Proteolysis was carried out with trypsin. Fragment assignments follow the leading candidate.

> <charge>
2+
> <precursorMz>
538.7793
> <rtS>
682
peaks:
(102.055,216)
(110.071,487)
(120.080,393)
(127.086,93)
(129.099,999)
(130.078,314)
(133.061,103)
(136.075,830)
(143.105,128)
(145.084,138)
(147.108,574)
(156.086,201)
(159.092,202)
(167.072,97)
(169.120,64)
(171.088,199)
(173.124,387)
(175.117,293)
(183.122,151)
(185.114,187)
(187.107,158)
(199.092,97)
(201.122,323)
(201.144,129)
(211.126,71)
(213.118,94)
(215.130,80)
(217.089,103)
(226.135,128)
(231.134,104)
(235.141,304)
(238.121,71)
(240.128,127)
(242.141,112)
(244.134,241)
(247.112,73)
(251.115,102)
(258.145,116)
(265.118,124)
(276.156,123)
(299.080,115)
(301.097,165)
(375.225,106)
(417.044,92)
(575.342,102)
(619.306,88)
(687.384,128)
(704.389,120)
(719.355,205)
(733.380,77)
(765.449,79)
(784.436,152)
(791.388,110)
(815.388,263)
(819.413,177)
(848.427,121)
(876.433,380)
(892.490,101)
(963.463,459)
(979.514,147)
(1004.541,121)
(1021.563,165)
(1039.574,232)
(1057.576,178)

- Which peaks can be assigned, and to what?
  102.055 → E immonium
201.122 → b2
258.145 → b3
276.156 → y2
375.225 → y3
575.342 → y5
704.389 → y6
819.413 → y7
876.433 → y8
963.463 → y9

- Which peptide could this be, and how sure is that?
  LSGN(deam)ESLVEK
Certainty: near certain, 98%
Could also be: -

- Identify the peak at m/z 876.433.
  The ion at m/z 876.433 is y8, corresponding to the last 8 residues (GNESLVEK), charge 1+.

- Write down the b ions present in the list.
  b2 and b3.

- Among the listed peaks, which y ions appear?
  y2, y3, y5, y6, y7, y8 and y9.